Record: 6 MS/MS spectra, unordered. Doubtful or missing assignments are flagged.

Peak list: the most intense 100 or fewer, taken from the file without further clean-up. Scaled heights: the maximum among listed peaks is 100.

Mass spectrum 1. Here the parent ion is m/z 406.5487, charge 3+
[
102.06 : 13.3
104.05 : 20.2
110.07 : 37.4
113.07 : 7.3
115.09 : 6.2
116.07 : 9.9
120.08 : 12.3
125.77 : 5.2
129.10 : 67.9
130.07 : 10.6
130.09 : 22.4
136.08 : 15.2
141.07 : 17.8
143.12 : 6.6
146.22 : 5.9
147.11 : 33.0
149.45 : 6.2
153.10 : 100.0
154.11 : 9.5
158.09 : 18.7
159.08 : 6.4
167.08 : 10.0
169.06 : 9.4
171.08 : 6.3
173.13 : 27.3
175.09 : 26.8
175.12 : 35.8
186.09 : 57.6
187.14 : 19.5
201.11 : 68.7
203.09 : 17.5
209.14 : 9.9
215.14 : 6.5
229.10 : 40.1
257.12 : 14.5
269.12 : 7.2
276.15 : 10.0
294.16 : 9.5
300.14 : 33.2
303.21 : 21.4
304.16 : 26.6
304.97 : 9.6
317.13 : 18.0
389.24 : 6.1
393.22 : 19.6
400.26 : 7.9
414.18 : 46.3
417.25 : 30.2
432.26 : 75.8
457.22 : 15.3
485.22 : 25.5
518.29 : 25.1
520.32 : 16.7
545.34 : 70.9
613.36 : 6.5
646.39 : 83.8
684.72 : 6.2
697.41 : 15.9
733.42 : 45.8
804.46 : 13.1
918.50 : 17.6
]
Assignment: none found

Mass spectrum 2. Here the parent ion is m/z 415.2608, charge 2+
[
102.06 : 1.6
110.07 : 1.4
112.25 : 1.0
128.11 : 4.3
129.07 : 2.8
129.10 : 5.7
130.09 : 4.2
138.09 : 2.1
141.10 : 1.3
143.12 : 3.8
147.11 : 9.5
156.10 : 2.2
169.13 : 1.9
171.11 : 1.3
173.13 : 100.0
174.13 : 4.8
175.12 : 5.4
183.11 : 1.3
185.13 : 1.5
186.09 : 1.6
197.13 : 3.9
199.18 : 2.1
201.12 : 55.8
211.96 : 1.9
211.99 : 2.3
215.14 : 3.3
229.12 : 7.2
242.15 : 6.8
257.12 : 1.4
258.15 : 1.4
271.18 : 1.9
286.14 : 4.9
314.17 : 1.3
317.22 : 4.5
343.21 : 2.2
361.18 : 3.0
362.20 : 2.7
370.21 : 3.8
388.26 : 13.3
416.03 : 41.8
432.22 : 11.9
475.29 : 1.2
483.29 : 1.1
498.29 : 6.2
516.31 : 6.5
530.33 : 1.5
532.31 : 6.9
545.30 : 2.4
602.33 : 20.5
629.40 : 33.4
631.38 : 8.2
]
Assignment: SIIQAGIK
Probability: 0.85
Elemental formula: C37H68N10O11
Species: Bacillus subtilis
Peaks accounted for:
mz,ion
129.07,internal AG
129.10,y1-H2O
130.09,y1-NH3
143.12,internal GI-CO
147.11,y1
171.11,internal GI
173.13,a2
174.13,a2 isotope
183.11,b2-H2O
201.12,b2
242.15,internal IQ
257.12,internal QAG
317.22,y3
370.21,internal IQAG
388.26,y4
516.31,y5
629.40,y6

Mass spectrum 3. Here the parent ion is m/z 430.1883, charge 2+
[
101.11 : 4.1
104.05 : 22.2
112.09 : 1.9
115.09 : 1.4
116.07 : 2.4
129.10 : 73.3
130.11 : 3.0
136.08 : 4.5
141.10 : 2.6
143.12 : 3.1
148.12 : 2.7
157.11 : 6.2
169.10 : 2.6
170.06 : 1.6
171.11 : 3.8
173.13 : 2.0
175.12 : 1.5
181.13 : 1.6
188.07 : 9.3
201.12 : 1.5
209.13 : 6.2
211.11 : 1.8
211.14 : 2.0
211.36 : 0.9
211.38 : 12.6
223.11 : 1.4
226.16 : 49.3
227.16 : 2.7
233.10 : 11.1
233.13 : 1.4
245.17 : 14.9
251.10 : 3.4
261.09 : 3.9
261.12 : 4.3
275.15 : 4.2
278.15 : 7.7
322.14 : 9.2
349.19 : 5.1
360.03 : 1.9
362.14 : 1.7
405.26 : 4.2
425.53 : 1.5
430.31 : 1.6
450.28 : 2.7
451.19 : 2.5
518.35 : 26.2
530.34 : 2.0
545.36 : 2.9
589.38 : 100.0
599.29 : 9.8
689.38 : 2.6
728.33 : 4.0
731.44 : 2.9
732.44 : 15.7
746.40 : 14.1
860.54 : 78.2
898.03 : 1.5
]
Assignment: MESYAMK
Probability: 0.50
Peaks accounted for:
mz,ion
101.11,K immonium
104.05,M immonium
129.10,y1-H2O
130.11,y1-H2O isotope
136.08,Y immonium
233.10,a2
261.09,b2
261.12,y2-NH3
278.15,y2
349.19,y3
599.29,y5
728.33,y6

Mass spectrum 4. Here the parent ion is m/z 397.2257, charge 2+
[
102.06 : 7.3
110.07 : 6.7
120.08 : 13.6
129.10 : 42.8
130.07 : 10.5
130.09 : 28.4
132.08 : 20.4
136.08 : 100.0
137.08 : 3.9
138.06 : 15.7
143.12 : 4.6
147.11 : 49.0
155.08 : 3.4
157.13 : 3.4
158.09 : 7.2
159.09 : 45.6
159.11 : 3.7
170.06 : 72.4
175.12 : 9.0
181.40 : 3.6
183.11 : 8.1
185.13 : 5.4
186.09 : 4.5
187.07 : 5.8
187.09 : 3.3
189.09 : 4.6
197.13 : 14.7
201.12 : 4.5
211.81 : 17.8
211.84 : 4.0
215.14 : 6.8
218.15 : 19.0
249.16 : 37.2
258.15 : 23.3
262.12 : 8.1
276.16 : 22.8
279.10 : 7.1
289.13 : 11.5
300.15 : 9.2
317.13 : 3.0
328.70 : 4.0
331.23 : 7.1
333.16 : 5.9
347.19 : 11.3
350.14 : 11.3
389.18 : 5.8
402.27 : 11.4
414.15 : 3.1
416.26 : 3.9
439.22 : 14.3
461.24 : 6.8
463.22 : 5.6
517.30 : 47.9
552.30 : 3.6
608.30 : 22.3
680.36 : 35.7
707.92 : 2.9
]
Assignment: IYDALAK
Probability: 0.98
Elemental formula: C37H60N8O11
Species: Bacillus subtilis
Peaks accounted for:
mz,ion
129.10,y1-H2O
130.09,y1-NH3
136.08,Y immonium
137.08,Y immonium isotope
147.11,y1
201.12,y2-NH3
218.15,y2
249.16,a2
300.15,internal DAL
331.23,y3
350.14,internal YDA
402.27,y4
463.22,b4
517.30,y5
680.36,y6

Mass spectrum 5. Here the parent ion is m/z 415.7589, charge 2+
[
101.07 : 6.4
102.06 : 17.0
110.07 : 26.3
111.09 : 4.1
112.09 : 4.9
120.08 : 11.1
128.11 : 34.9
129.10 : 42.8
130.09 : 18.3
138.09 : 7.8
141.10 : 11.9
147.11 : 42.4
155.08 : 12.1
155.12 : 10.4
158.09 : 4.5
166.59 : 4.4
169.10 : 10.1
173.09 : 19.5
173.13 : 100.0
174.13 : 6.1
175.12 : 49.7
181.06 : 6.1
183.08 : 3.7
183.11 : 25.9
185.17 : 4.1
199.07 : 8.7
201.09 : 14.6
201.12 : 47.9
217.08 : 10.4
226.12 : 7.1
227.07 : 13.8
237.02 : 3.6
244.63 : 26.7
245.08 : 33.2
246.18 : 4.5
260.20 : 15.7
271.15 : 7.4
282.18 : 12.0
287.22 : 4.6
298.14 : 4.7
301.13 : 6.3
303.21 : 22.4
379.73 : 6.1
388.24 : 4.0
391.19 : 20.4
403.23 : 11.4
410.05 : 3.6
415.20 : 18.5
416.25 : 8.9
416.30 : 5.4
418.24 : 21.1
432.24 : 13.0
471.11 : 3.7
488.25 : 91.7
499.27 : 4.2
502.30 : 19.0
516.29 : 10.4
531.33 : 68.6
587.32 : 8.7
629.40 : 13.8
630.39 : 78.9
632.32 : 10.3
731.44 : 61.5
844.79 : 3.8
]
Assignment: VTVIDRK
Probability: 0.98
Elemental formula: C36H67N11O11
Species: Bacillus subtilis
Peaks accounted for:
mz,ion
112.09,R-NH3 immonium
129.10,y1-H2O
130.09,y1-NH3
147.11,y1
173.13,a2
174.13,a2 isotope
183.11,b2-H2O
201.12,b2
282.18,b3-H2O
303.21,y2
418.24,y3
531.33,y4
630.39,y5
731.44,y6

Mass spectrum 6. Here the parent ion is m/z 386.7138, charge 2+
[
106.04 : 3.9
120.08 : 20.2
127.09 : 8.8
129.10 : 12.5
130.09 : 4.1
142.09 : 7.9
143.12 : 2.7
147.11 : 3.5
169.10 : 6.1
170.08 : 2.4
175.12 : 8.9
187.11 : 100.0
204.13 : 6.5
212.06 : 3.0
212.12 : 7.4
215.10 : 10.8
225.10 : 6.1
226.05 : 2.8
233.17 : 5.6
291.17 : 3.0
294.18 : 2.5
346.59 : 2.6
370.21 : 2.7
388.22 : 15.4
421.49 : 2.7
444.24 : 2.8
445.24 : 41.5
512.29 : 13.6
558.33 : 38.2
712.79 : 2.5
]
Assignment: DVIGPSGK
Probability: 0.85
Elemental formula: C33H57N9O12
Species: Bacillus subtilis
Peaks accounted for:
mz,ion
129.10,y1-H2O
130.09,y1-NH3
147.11,y1
187.11,a2
204.13,y2
215.10,b2
291.17,y3
370.21,y4-H2O
445.24,y5
558.33,y6

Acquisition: The sample originates from Bacillus subtilis subsp. subtilis str. 168. The proteins had been digested by trypsin. Analysis was carried out on Q Exactive.